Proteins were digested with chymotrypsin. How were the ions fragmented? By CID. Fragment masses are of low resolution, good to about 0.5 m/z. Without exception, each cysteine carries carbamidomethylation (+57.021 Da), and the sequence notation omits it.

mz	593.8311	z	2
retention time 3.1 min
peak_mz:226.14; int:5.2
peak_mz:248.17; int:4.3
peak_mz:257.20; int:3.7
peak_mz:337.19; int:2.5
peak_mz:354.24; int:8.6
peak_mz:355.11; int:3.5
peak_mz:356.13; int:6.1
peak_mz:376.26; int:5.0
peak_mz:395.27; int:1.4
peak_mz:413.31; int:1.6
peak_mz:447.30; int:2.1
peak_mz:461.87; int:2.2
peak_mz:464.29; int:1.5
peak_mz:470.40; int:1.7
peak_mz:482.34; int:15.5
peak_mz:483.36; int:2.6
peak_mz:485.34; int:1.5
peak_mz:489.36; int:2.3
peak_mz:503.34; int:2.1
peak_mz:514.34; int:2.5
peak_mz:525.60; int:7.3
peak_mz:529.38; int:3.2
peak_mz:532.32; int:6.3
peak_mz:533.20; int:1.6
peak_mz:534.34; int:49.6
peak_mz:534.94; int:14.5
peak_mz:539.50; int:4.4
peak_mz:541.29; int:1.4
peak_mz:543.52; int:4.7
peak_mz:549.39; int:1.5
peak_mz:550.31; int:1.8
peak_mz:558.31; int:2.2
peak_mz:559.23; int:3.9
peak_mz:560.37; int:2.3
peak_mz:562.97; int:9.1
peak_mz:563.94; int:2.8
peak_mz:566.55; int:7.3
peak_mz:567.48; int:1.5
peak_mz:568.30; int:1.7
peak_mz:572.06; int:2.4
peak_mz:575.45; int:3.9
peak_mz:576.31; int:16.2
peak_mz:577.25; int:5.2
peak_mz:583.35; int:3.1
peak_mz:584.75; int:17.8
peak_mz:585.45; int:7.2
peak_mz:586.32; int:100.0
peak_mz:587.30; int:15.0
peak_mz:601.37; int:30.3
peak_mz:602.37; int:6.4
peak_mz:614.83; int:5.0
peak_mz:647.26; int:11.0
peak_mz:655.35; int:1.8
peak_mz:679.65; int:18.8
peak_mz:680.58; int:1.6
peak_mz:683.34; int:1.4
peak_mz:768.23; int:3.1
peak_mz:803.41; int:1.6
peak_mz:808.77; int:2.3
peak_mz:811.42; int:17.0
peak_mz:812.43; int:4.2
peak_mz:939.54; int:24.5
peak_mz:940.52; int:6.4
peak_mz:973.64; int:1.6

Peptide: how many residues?
The peptide has 11 residues.

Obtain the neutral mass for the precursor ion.
1185.648 Da; that is (m/z − 1.00728) times 2.

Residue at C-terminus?
Threonine, i.e. T.

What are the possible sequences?
GRLGSDPQKKT
Estimated confidence: near certain

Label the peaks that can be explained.
248.17 -> y(2), 376.26 -> y(3), 534.34 -> b(10)++, 558.31 -> a(6), 568.30 -> b(6)-H2O, 583.35 -> y(5)-H2O, 584.75 -> prec-H2O++, 586.32 -> b(6), 587.30 -> b(6) M+1, 601.37 -> y(5), 602.37 -> y(5) M+1, 683.34 -> b(7), 811.42 -> b(8), 812.43 -> b(8) M+1, 939.54 -> b(9), 940.52 -> b(9) M+1

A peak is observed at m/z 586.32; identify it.
The identity of the m/z 586.32 peak is b(6): the first 6 residues (GRLGSD), charge 1+.